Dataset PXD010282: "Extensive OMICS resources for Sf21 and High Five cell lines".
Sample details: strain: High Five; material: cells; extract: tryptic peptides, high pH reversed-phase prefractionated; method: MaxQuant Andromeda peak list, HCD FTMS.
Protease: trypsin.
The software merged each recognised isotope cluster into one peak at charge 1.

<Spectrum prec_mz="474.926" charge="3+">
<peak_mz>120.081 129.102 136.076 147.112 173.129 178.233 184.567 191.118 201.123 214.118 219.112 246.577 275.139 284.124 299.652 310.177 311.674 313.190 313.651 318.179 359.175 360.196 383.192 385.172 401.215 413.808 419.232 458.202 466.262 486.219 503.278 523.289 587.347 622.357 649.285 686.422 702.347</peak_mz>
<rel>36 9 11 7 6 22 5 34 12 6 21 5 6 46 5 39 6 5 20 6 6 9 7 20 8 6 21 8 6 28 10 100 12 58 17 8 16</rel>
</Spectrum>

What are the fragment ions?
y1: 147.112
y2: 310.177
y4: 466.262
y5: 523.289
y6: 622.357
b2: 219.112
b3: 318.179
b4: 419.232
b7: 702.347
y1-H2O: 129.102
b4-H2O: 401.215
a2: 191.118
VT-CO internal: 173.129
VT internal: 201.123
VGG internal: 214.118
PAD internal: 284.124
VVGG internal: 313.190
PADV internal: 383.192
TPAD internal: 385.172
imm. F: 120.081
imm. Y: 136.076

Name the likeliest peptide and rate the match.
AFVTPADVVGGVYK 99%

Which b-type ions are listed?
b2, b3, b4 and b7.

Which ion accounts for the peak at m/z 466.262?
Assignment for m/z 466.262: y4, i.e. the last 4 residues (GVYK), charge 1+.